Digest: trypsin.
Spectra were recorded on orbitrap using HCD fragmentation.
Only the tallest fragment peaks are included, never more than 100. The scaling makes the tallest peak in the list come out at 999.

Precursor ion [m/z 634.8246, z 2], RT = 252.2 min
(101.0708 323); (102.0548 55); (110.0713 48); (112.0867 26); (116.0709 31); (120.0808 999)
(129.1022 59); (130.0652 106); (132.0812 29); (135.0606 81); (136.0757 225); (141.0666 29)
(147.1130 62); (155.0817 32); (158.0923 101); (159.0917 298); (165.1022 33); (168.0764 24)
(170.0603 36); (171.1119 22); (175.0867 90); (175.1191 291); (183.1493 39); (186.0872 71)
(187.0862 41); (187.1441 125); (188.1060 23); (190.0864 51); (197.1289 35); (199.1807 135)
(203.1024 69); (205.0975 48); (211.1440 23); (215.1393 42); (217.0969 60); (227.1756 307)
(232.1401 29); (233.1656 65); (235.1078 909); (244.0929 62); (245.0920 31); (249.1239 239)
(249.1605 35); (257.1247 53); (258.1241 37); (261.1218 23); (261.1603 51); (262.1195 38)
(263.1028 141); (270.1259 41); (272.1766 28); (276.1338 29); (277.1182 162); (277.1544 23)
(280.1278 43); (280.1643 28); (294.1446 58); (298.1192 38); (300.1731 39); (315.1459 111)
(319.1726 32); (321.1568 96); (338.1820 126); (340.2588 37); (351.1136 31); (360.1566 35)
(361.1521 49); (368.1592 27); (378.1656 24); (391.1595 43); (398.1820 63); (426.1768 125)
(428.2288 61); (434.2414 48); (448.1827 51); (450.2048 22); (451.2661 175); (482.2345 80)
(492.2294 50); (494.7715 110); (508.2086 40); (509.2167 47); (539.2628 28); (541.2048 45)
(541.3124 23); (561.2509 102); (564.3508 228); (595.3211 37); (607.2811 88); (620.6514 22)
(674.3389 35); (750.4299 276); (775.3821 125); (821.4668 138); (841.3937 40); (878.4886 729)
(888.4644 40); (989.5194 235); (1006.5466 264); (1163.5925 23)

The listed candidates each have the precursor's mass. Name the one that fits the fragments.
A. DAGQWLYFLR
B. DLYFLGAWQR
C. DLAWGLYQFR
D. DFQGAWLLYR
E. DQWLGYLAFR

D, namely DFQGAWLLYR. Matched b and y ions: 2 for A, 1 for B, 1 for C, 11 for D and 2 for E.

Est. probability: 99%
Peak identities:
immonium Q	101.0708
immonium R-17	112.0867
immonium F	120.0808
immonium Y	136.0757
y_1-17	158.0923
immonium W	159.0917
y_1	175.1191
int. QG	186.0872
int. LL-28	199.1807
int. LL	227.1756
a_2	235.1078
b_2-18	245.0920
int. LY-28	249.1605
int. QGA	257.1247
int. AW	258.1241
b_2	263.1028
int. WL-28	272.1766
int. FQ	276.1338
int. LY	277.1544
int. WL	300.1731
int. GAW	315.1459
y_2-17	321.1568
y_2	338.1820
b_3	391.1595
int. GAWL	428.2288
y_3-17	434.2414
b_4	448.1827
y_3	451.2661
y_4	564.3508
y_5	750.4299
y_6	821.4668
y_7	878.4886
y_8-17	989.5194
y_8	1006.5466